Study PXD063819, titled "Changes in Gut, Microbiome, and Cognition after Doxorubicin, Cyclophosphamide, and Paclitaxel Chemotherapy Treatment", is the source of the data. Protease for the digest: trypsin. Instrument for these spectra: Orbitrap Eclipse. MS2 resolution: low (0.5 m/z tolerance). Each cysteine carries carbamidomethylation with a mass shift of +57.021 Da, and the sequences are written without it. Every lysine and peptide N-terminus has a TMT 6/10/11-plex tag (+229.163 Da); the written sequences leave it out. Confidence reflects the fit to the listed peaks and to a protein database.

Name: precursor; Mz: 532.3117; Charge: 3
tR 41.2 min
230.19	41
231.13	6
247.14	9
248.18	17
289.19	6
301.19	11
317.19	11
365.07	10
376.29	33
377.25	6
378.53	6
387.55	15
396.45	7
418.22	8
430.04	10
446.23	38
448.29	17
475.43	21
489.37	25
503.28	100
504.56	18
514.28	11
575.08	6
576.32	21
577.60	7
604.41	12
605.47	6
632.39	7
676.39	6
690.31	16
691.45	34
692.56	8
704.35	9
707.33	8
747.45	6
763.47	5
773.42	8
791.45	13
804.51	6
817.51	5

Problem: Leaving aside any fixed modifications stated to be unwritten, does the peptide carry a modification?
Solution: No.

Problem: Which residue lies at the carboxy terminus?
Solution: That is lysine (K).

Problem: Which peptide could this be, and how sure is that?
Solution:
* AFQNTLSDLK (confidence 99%)

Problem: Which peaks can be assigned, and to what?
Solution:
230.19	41 [?]
231.13	6 [?]
247.14	9 [?]
248.18	17 [?]
289.19	6 [?]
301.19	11 [b1]
317.19	11 [?]
365.07	10 [?]
376.29	33 [y1]
377.25	6 [y1 iso1]
378.53	6 [?]
387.55	15 [?]
396.45	7 [b5²⁺]
418.22	8 [?]
430.04	10 [?]
446.23	38 [?]
448.29	17 [b2]
475.43	21 [?]
489.37	25 [y2]
503.28	100 [?]
504.56	18 [?]
514.28	11 [?]
575.08	6 [?]
576.32	21 [b3]
577.60	7 [?]
604.41	12 [y3]
605.47	6 [y3 iso1]
632.39	7 [?]
676.39	6 [?]
690.31	16 [b4]
691.45	34 [y4]
692.56	8 [y4 iso1]
704.35	9 [?]
707.33	8 [?]
747.45	6 [?]
763.47	5 [?]
773.42	8 [b5-H2O]
791.45	13 [b5]
804.51	6 [y5]
817.51	5 [?]

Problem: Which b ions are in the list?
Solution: b1, b2, b3, b4 and b5.

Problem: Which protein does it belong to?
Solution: Aldo-keto reductase family 1 member B7 (Akr1b7, P21300), residues 92 to 101 (not unique: other genes encoding it, 1).